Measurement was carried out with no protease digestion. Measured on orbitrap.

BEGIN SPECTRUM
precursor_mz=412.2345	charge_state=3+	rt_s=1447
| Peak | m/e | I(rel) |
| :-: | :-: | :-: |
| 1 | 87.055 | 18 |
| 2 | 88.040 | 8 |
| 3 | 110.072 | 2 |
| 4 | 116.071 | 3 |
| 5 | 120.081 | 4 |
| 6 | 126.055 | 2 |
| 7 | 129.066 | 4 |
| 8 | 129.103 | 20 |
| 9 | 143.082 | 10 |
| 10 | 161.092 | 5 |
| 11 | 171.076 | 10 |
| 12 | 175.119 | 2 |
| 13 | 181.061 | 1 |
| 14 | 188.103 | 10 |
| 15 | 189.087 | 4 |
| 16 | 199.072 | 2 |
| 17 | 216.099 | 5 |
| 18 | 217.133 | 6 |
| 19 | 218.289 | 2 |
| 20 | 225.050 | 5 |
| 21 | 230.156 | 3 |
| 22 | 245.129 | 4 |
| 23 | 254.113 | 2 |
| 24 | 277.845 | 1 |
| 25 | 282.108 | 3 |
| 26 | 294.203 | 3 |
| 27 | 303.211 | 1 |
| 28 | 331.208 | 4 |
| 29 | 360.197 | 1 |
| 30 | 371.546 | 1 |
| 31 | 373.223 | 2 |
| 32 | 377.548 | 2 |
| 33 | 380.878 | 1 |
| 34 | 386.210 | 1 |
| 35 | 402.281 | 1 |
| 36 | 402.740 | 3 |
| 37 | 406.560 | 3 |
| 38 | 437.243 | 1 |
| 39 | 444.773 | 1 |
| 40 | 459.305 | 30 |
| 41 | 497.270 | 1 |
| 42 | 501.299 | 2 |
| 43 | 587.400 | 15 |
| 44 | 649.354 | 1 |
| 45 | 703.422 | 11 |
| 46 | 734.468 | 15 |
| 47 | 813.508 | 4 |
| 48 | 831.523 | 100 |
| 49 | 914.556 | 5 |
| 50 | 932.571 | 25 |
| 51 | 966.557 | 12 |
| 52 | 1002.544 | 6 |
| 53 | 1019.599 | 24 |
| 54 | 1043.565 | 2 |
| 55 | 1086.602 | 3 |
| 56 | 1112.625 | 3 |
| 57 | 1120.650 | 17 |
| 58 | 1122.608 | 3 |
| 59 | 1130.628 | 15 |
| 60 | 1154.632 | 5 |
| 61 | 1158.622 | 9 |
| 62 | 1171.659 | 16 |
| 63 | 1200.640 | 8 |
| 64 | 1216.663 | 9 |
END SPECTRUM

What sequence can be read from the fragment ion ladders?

Given a precursor m/z of 412.2345 and a charge of 3+, the neutral mass equals 1233.682 Da.

Beginning at water plus a proton (19.018), read the y ions from the C-terminus:
y2 303.211: +284.193 = a gap, perhaps K + R
y3 402.281: +99.070 = V
y4 459.305: +57.024 = G
y5 587.400: +128.095 = K
y6 734.468: +147.068 = F
y7 831.523: +97.055 = P
y8 932.571: +101.048 = T
y9 1019.599: +87.028 = S
y10 1120.650: +101.051 = T
Mass difference, last y ion to MH+: 114.04 = N

The steps fix NTSTPFKGV{284.193}, where a mass stands for residues that they leave open.

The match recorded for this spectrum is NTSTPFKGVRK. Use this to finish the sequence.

RK weighs 284.196, for the gap of 284.193.
Peptide mass: 1233.683 Da (calculated).

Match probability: 99%
Peaks accounted for:
y2 303.211
y3 402.281
y4 459.305
y4++ 230.156
y5 587.400
y5++ 294.203
y6 734.468
y7 831.523
y8 932.571
y9 1019.599
y10 1120.650
b2 216.099
y1-H2O 129.103
y8-H2O 914.556
y9-H2O++ 501.299
b2-NH3 199.072
a1 87.055
a2 188.103
precursor-NH3+++ 406.560
int TS-CO 161.092
int TS-H2O 171.076
int TS 189.087
int PF-CO 217.133
int PF 245.129
int PFK 373.223
immonium F 120.081